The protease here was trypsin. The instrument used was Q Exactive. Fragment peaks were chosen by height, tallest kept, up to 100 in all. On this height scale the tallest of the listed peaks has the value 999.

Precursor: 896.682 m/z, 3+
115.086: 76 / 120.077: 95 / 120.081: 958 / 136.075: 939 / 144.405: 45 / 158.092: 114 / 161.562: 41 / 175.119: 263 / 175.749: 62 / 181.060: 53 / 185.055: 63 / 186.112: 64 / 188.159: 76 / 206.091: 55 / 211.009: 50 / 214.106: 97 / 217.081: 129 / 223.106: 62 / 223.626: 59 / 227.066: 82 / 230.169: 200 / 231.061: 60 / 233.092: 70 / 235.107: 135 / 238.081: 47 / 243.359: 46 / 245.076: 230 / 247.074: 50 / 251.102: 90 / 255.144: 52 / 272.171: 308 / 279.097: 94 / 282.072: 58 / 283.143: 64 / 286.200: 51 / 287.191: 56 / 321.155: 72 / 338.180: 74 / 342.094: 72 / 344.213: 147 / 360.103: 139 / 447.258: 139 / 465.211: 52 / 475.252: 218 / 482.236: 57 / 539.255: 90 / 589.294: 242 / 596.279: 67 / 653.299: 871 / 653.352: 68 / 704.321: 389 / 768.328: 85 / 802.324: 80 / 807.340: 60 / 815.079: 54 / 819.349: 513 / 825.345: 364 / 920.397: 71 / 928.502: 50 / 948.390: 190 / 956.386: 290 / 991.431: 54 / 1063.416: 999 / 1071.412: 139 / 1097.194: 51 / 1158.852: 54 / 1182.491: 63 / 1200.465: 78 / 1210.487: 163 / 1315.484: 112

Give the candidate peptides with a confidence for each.
[TMT6plex]-GGMNDDEDFYDEDMGDGGGGSYR, probability 99%

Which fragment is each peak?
{"y1": 175.119, "y2": 338.180, "y4": 482.236, "y5": 539.255, "y6": 596.279, "y7": 653.299, "y8": 768.328, "y9": 825.345, "y10": 956.386, "y11": 1071.412, "y12": 1200.465, "y13": 1315.484, "b1": 287.191, "b2": 344.213, "b3": 475.252, "b4": 589.294, "b5": 704.321, "b6": 819.349, "b7": 948.390, "b8": 1063.416, "b9": 1210.487, "y1-NH3": 158.092, "y2-NH3": 321.155, "y4-NH3": 465.211, "y9-H2O": 807.340, "b6-NH3": 802.324, "a3": 447.258, "a7": 920.397, "a9": 1182.491, "DE-CO internal": 217.081, "SY-CO internal": 223.106, "DE-H2O internal": 227.066, "DD internal": 231.061, "SY-H2O internal": 233.092, "DE internal": 245.076, "DM internal": 247.074, "SY internal": 251.102, "YD internal": 279.097, "DDE-H2O internal": 342.094, "DDE internal": 360.103, "imm(F)": 120.081, "imm(Y)": 136.075, "tag ion": 230.169}

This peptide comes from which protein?
Zinc finger CCCH domain-containing protein 4 (ZC3H4, Q9UPT8), residues 355 to 377.

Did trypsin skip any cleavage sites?
The peptide contains none.